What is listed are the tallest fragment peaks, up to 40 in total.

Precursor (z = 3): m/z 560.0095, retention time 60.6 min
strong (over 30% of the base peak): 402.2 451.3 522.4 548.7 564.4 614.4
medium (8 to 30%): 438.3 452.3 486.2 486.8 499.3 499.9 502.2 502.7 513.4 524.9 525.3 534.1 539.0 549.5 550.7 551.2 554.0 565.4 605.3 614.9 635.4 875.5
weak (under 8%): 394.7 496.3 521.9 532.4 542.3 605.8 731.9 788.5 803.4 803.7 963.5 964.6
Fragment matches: 451.3 = y(1) +K(+304.21); 564.4 = y(2) +L; 635.4 = y(3) +A; 803.4 = y(5) +PA; 402.2 = y(5)^2; 788.5 = b(6); 394.7 = b(6)^2; 875.5 = b(7) +S; 438.3 = b(7)^2; 486.8 = b(8)^2 +P; 522.4 = b(9)^2 +A; 614.4 = b(11)^2 +AL; 513.4 = b(9)-18^2; 548.7 = b(10)-18^2; 605.3 = b(11)-18^2; 554.0 = precursor-18^3; 452.3 = y(1) isotope; 565.4 = y(2) isotope
Best hit: (+304.21)-NVAAGASPAALK(+304.21)
Certainty: highly likely, 90%
Not ruled out: none
PTMs: a TMTpro tag on the N-terminus and a TMTpro tag on K12; Formula: C62[13C]14H130N16[15N]4O21; Share of listed intensity explained: 67%; Cleavages seen: 6 of 11; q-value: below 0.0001; Measured neutral mass: 1677.007 Da; Order not shown by the fragments: N1-A6

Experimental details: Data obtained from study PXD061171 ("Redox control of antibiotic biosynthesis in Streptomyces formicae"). In terms of species, the sample is from Streptomyces formicae. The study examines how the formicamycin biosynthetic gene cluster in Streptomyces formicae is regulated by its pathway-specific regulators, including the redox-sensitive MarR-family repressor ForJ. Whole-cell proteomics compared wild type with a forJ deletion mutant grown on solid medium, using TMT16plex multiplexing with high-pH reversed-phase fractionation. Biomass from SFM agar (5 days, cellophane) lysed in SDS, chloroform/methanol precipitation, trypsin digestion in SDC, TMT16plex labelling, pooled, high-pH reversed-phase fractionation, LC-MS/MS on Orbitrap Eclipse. The sample: material: whole-cell biomass; medium: SFM agar; time: 5 days growth. The digest was prepared with trypsin. Peptides were fragmented with CID and the spectra were recorded on Orbitrap Eclipse. MS2 resolution: low (0.5 m/z tolerance).